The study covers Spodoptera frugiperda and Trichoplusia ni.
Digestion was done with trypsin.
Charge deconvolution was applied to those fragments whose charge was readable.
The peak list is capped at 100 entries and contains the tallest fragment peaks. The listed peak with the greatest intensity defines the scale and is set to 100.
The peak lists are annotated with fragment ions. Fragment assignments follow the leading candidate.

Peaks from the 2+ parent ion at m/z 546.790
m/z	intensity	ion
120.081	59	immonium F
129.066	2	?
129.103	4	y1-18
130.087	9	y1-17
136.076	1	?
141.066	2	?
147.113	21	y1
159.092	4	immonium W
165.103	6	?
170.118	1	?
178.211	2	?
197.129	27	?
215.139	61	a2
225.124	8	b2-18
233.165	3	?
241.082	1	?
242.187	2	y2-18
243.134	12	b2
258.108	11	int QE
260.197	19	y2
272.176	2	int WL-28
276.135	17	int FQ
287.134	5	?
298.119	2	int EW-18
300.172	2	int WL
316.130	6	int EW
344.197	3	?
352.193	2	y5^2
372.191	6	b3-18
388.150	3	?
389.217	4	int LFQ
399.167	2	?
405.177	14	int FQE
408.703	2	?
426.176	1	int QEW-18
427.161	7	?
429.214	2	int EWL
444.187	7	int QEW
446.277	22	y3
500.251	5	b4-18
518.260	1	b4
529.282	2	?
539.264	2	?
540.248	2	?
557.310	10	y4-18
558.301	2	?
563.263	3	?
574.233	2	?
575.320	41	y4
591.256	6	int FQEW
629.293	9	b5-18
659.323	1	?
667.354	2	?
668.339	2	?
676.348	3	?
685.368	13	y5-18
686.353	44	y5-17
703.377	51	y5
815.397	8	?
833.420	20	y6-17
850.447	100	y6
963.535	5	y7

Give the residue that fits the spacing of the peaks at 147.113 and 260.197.
It works out to 113.084, which fits leucine or isoleucine (L/I) (residue mass 113.084).

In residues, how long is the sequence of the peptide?
8 amino acid residues.

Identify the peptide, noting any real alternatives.
1. ELFQEWLK	99%

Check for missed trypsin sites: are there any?
The peptide contains none.

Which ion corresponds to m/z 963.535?
At m/z 963.535: y7, corresponding to the last 7 residues (LFQEWLK), charge 1+.